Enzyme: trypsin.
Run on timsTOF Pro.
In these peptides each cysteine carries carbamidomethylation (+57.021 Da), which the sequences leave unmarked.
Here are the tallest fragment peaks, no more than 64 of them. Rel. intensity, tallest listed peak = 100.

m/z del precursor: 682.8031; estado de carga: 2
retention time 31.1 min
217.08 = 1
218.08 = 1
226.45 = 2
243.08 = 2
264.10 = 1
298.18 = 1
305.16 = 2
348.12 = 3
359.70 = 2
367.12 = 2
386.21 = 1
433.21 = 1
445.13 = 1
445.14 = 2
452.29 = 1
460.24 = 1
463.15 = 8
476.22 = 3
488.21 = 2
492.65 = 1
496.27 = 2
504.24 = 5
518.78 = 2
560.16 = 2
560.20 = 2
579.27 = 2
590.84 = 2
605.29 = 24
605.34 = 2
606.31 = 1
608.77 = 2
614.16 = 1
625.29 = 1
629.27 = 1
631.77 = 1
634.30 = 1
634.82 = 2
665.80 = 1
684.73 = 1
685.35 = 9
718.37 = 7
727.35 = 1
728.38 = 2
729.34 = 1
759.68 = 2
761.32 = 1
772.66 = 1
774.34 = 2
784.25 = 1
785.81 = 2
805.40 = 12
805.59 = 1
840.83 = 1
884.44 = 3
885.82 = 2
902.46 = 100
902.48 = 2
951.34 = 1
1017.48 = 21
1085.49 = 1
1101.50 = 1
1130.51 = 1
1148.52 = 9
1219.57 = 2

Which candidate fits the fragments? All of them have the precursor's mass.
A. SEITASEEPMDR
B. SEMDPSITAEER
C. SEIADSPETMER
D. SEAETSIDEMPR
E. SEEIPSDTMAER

B (SEMDPSITAEER).

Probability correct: 0.99
Fragment assignments:
  348.12 b3
  359.70 y6(2+)
  433.21 y3
  445.14 b4-H2O
  463.15 b4
  504.24 y4
  560.20 b5
  605.29 y5
  718.37 y6
  805.40 y7
  884.44 y8-H2O
  902.46 y8
  1017.48 y9
  1130.51 y10-H2O
  1148.52 y10